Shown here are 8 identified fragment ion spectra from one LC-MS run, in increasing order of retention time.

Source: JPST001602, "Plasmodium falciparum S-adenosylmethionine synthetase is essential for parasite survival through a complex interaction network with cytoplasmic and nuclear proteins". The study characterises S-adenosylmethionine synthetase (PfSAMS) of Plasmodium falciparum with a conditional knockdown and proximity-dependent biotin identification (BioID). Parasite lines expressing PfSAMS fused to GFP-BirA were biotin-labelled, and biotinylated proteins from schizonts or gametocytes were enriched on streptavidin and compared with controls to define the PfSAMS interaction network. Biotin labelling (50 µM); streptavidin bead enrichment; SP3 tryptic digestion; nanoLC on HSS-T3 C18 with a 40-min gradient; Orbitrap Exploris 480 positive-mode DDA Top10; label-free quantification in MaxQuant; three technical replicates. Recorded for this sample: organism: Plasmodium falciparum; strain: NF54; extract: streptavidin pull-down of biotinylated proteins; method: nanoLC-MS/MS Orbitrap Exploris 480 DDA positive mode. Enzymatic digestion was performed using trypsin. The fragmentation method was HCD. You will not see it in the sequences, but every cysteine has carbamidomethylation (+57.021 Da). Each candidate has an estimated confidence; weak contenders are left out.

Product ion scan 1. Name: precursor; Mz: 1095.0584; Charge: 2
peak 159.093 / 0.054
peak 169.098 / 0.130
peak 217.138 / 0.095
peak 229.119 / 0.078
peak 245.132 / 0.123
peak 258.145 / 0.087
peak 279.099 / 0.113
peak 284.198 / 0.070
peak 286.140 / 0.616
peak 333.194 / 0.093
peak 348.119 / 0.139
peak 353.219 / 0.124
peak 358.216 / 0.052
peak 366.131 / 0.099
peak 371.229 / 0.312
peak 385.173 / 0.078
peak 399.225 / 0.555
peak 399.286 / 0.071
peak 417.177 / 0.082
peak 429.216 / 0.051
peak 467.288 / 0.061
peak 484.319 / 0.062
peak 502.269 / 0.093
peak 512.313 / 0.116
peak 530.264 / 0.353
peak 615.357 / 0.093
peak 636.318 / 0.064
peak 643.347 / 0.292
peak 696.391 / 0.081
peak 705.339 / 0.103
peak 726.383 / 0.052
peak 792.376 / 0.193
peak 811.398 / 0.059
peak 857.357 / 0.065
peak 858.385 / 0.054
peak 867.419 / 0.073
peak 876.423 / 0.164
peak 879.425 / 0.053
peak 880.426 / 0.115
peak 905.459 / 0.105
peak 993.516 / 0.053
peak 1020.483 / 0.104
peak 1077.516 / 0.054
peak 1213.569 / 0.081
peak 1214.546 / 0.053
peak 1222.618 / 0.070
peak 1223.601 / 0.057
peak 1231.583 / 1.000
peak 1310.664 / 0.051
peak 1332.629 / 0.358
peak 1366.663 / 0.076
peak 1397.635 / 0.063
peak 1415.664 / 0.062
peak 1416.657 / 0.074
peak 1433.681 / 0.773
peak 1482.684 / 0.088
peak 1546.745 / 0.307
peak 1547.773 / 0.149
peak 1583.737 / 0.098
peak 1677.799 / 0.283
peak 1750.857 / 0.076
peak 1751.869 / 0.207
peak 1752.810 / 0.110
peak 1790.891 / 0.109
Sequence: IDGIIMITTPNDLSTNDVEK
Confidence: almost certain
Elemental formula: C93H157N23O35S; Monoisotopic mass: 2188.0933 Da; Precursor error: +4.1 ppm; Observed mass: 2188.102 Da
Assigned peaks: 705.339 -> y6 | 792.376 -> y7 | 905.459 -> y8 | 1020.483 -> y9 | 1231.583 -> y11 | 1332.629 -> y12 | 1433.681 -> y13 | 1546.745 -> y14 | 1677.799 -> y15 | 1790.891 -> y16 | 229.119 -> b2 | 286.140 -> b3 | 399.225 -> b4 | 512.313 -> b5 | 643.347 -> b6 | 1213.569 -> y11-H2O | 1214.546 -> y11-NH3 | 1415.664 -> y13-H2O | 1416.657 -> y13-NH3 | 258.145 -> a3 | 371.229 -> a4 | 615.357 -> a6 | 217.138 -> internal IM-CO | 245.132 -> internal IM | 284.198 -> internal GII | 358.216 -> internal IIM

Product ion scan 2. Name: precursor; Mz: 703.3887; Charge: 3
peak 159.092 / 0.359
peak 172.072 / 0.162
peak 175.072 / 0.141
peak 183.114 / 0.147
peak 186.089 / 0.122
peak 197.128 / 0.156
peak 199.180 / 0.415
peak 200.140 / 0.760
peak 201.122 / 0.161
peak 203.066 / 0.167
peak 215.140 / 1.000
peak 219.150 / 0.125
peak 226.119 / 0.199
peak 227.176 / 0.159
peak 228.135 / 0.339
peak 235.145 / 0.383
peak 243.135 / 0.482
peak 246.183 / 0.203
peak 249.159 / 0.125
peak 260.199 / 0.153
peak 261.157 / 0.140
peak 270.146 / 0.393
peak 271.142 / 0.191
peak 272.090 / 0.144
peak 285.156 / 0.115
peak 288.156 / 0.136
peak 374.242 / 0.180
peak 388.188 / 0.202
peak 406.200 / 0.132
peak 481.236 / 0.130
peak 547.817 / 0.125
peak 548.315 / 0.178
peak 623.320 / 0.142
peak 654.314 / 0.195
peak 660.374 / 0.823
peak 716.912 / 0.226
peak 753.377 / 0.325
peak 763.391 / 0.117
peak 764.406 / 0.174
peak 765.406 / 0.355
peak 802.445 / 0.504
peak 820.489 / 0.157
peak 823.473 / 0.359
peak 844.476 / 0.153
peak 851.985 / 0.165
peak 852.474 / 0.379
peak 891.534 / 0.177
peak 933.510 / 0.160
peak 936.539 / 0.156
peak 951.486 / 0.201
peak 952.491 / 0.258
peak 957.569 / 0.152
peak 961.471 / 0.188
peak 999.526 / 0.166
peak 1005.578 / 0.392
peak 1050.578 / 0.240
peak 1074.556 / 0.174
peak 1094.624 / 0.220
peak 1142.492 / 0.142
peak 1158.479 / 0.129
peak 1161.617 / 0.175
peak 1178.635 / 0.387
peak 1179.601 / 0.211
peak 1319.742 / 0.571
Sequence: ELYVGNIPQHIDIQEIVK
Confidence: almost certain
Elemental formula: C96H154N24O29; Monoisotopic mass: 2107.1314 Da; Precursor error: +6.1 ppm; Observed mass: 2107.144 Da
Assigned peaks: 246.183 -> y2 | 844.476 -> y7 | 957.569 -> y8 | 1094.624 -> y9 | 547.817 -> y9 2+ | 1319.742 -> y11 | 660.374 -> y11 2+ | 716.912 -> y12 2+ | 802.445 -> y14 2+ | 851.985 -> y15 2+ | 933.510 -> y16 2+ | 243.135 -> b2 | 406.200 -> b3 | 388.188 -> b3-H2O | 215.140 -> a2 | 271.142 -> internal VGN | 285.156 -> internal GNI

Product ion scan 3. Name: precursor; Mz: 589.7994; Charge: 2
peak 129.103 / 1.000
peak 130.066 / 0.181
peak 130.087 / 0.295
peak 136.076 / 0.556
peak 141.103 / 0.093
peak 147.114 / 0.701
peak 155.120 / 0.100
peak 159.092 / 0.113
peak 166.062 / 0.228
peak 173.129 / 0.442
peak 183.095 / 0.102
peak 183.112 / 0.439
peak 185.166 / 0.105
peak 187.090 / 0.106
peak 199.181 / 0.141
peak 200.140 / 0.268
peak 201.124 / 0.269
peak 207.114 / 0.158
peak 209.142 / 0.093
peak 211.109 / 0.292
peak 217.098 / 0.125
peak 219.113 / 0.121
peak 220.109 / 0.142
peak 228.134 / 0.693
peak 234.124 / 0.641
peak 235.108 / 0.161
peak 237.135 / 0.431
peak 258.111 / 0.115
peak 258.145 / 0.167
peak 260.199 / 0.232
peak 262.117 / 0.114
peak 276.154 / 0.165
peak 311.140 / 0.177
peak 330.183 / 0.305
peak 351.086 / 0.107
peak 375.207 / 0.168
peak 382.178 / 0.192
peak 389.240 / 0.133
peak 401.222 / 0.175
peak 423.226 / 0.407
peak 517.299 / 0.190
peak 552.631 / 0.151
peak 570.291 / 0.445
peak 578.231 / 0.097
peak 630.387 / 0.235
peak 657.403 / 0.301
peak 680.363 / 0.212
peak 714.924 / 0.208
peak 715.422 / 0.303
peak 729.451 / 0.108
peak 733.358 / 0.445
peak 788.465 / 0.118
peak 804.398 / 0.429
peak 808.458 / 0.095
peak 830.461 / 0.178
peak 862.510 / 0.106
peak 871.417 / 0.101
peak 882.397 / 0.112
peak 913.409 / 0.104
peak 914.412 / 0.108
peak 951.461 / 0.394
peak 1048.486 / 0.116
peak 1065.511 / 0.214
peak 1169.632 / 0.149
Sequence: LNFAYFFEK
Confidence: almost certain
Elemental formula: C60H79N11O14; Monoisotopic mass: 1177.5808 Da; Precursor error: +2.9 ppm; Observed mass: 1177.584 Da
Assigned peaks: 147.114 -> y1 | 276.154 -> y2 | 423.226 -> y3 | 570.291 -> y4 | 733.358 -> y5 | 804.398 -> y6 | 951.461 -> y7 | 1065.511 -> y8 | 228.134 -> b2 | 375.207 -> b3 | 129.103 -> y1-H2O | 130.087 -> y1-NH3 | 258.145 -> y2-H2O | 1048.486 -> y8-NH3 | 211.109 -> b2-NH3 | 200.140 -> a2 | 382.178 -> internal FAY | 136.076 -> imm(Y)

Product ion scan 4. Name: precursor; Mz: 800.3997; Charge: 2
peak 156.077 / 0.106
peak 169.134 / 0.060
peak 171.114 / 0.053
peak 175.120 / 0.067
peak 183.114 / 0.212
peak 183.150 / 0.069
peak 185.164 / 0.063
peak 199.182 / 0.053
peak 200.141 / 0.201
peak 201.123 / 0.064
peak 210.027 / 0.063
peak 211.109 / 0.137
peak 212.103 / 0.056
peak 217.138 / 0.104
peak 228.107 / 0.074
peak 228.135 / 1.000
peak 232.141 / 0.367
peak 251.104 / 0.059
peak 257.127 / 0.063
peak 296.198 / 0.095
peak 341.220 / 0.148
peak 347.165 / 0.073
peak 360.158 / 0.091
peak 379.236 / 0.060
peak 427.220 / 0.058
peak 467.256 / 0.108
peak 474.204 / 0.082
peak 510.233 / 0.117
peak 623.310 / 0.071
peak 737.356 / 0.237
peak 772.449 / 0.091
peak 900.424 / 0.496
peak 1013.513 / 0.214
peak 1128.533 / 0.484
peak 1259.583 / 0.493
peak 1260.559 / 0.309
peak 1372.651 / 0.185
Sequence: LNIMDIYNLYDGR
Confidence: almost certain
Elemental formula: C71H110N18O22S; Monoisotopic mass: 1598.7763 Da; Precursor error: +5.4 ppm; Observed mass: 1598.785 Da
Assigned peaks: 175.120 -> y1 | 232.141 -> y2 | 347.165 -> y3 | 510.233 -> y4 | 623.310 -> y5 | 737.356 -> y6 | 900.424 -> y7 | 1013.513 -> y8 | 1128.533 -> y9 | 1259.583 -> y10 | 1372.651 -> y11 | 228.135 -> b2 | 341.220 -> b3 | 211.109 -> b2-NH3 | 200.141 -> a2 | 360.158 -> internal IMD | 474.204 -> internal NIMD

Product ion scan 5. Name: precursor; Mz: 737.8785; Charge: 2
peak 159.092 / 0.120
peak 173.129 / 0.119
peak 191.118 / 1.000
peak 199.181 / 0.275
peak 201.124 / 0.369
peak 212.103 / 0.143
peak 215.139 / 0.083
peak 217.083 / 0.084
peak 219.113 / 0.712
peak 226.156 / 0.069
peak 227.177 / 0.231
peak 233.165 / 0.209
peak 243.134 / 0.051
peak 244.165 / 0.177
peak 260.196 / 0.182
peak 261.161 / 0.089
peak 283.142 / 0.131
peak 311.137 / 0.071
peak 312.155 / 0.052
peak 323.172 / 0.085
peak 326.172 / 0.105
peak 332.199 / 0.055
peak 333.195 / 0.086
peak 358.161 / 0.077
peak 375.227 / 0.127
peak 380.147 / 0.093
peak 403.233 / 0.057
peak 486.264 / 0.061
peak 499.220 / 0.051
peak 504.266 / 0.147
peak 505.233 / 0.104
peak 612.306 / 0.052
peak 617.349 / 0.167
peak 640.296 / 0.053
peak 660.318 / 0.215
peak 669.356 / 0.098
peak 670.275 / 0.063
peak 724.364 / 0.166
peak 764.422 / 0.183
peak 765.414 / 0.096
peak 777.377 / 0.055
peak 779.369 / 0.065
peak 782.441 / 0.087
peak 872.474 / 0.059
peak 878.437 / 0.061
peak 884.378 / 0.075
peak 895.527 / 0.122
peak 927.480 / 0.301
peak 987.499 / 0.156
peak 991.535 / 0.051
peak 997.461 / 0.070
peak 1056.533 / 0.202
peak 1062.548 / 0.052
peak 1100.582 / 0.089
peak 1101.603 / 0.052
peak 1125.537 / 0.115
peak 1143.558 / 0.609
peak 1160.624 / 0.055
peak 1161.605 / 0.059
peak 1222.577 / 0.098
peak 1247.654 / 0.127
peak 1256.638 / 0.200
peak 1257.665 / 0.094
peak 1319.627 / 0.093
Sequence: AFLSEYFLEDIK
Confidence: almost certain
Elemental formula: C71H103N13O21; Monoisotopic mass: 1473.7391 Da; Precursor error: +2.2 ppm; Observed mass: 1473.742 Da
Assigned peaks: 260.196 -> y2 | 375.227 -> y3 | 504.266 -> y4 | 617.349 -> y5 | 764.422 -> y6 | 927.480 -> y7 | 1056.533 -> y8 | 1143.558 -> y9 | 1256.638 -> y10 | 219.113 -> b2 | 332.199 -> b3 | 486.264 -> y4-H2O | 1125.537 -> y9-H2O | 191.118 -> a2 | 173.129 -> internal LS-CO | 201.124 -> internal LS | 215.139 -> internal LE-CO | 217.083 -> internal SE | 233.165 -> internal FL-CO | 243.134 -> internal LE | 261.161 -> internal FL | 283.142 -> internal YF-CO | 311.137 -> internal YF | 358.161 -> internal LED | 380.147 -> internal SEY | 505.233 -> internal FLED
Further peaks fit a co-eluting peptide: KTNPLDLLPPSNFSLDEWK (3+, m/z 738.72): 333.195 -> y2 | 669.356 -> b6 | 777.377 -> y6 | 782.441 -> b7 | 895.527 -> b8 | 1222.577 -> y10 | 1319.627 -> y11

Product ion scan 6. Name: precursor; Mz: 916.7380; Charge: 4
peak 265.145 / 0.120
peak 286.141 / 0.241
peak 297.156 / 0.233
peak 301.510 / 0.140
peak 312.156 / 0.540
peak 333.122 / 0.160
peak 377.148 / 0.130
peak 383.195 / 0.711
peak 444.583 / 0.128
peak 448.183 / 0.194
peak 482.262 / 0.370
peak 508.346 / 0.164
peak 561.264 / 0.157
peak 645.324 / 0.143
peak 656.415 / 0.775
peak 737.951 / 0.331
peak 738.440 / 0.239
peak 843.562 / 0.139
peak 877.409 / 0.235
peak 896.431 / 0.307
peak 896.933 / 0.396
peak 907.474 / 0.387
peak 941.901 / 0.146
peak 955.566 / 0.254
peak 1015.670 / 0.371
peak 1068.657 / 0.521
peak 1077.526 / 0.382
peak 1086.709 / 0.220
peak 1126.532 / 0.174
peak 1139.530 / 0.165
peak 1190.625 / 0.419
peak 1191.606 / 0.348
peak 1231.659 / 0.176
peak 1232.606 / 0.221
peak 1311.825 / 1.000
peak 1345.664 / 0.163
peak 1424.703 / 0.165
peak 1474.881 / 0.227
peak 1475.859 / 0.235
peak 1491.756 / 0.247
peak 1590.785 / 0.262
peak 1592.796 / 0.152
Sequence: GEVPVDAVYEDDKVIAFNDIYPQAPVHIIVIPK
Confidence: highly likely
Elemental formula: C171H263N39O50; Monoisotopic mass: 3662.9236 Da; Precursor error: -0.2 ppm; Observed mass: 3662.923 Da
Assigned peaks: 1015.670 -> y9 | 508.346 -> y9 2+ | 1086.709 -> y10 | 1311.825 -> y12 | 656.415 -> y12 2+ | 1474.881 -> y13 | 737.951 -> y13 2+ | 286.141 -> b3 | 383.195 -> b4 | 482.262 -> b5 | 1491.756 -> b27 2+ | 297.156 -> internal PQA | 312.156 -> internal PVD | 377.148 -> internal FND | 448.183 -> internal AFND | 645.324 -> internal PVDAVY

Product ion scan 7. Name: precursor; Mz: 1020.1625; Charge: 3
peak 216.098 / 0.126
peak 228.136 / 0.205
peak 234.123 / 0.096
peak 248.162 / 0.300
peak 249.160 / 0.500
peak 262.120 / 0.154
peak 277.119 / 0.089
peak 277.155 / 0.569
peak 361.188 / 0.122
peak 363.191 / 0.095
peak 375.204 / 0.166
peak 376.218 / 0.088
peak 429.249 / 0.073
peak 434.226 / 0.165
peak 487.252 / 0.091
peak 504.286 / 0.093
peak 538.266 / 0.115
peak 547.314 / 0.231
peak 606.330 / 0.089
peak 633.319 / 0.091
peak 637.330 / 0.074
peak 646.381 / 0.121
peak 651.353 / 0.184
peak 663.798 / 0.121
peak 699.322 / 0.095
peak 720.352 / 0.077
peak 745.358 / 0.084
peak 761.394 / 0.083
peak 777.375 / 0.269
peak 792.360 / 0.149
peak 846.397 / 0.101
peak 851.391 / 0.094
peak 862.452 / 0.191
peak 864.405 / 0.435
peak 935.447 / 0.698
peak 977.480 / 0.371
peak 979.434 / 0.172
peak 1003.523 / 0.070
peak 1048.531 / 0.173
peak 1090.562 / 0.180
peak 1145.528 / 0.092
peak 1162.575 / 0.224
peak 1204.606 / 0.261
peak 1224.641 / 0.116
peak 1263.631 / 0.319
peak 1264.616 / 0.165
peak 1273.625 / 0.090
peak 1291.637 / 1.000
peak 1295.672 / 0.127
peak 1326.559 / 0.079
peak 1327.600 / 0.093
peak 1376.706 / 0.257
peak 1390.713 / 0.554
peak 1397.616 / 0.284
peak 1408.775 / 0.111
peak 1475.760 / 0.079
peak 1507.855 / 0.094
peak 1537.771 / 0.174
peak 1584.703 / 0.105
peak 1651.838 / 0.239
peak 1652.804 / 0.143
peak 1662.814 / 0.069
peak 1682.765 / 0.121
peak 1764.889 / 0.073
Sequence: YDDKTDLQFEAAWVITNIASGSQEQTK
Confidence: almost certain
Elemental formula: C134H204N34O48; Monoisotopic mass: 3057.4567 Da; Precursor error: +2.9 ppm; Observed mass: 3057.466 Da
Assigned peaks: 248.162 -> y2 | 376.218 -> y3 | 633.319 -> y5 | 720.352 -> y6 | 777.375 -> y7 | 864.405 -> y8 | 935.447 -> y9 | 1048.531 -> y10 | 1162.575 -> y11 | 1263.631 -> y12 | 1376.706 -> y13 | 1475.760 -> y14 | 1390.713 -> y25 2+ | 851.391 -> b7 | 979.434 -> b8 | 1326.559 -> b11 | 663.798 -> b11 2+ | 1397.616 -> b12 | 699.322 -> b12 2+ | 792.360 -> b13 2+ | 1682.765 -> b14 | 487.252 -> y4-H2O | 846.397 -> y8-H2O | 1145.528 -> y11-NH3 | 216.098 -> internal TN | 228.136 -> internal NI | 277.119 -> internal FE
Further peaks fit a co-eluting peptide: YIINFVSNLDTDVLADTK (2+, m/z 1021.03): 277.155 -> b2 | 363.191 -> y3 | 434.226 -> y4 | 504.286 -> b4 | 547.314 -> y5 | 646.381 -> y6 | 651.353 -> b5 | 862.452 -> y8 | 977.480 -> y9 | 1090.562 -> y10 | 1204.606 -> y11 | 1291.637 -> y12 | 1537.771 -> y14

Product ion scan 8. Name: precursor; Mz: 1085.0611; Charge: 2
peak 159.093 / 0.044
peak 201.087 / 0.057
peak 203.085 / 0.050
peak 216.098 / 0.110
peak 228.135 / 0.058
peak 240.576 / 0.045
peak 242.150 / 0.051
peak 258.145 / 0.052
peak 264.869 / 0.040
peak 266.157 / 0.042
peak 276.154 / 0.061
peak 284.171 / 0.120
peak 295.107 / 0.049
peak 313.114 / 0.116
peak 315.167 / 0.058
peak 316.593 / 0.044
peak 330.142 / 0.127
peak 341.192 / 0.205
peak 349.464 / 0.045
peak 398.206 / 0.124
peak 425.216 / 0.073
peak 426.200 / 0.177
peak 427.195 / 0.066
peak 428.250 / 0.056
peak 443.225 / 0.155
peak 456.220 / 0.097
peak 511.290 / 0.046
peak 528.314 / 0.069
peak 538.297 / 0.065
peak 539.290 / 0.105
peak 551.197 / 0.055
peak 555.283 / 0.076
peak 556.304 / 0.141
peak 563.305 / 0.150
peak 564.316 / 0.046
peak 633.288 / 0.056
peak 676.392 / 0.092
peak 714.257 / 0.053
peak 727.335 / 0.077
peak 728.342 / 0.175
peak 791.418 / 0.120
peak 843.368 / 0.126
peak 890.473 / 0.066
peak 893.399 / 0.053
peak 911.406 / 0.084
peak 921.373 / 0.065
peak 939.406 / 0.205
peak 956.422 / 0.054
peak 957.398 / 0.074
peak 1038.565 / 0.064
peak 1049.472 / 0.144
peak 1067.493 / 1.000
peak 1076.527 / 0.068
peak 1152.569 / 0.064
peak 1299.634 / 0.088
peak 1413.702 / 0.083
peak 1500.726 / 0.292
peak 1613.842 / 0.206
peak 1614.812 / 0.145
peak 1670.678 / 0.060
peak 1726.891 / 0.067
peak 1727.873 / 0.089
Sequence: QSNLLLSNFDFVDISSIEK
Confidence: almost certain
Elemental formula: C97H153N23O33; Monoisotopic mass: 2168.1001 Da; Precursor error: +3.5 ppm; Observed mass: 2168.108 Da
Assigned peaks: 276.154 -> y2 | 563.305 -> y5 | 676.392 -> y6 | 791.418 -> y7 | 890.473 -> y8 | 1152.569 -> y10 | 1299.634 -> y11 | 1413.702 -> y12 | 1500.726 -> y13 | 1726.891 -> y15 | 216.098 -> b2 | 330.142 -> b3 | 443.225 -> b4 | 556.304 -> b5 | 258.145 -> y2-H2O | 313.114 -> b3-NH3 | 425.216 -> b4-H2O | 426.200 -> b4-NH3 | 538.297 -> b5-H2O | 539.290 -> b5-NH3 | 528.314 -> a5 | 1076.527 -> precursor-NH3 2+ | 315.167 -> internal SNL | 428.250 -> internal SNLL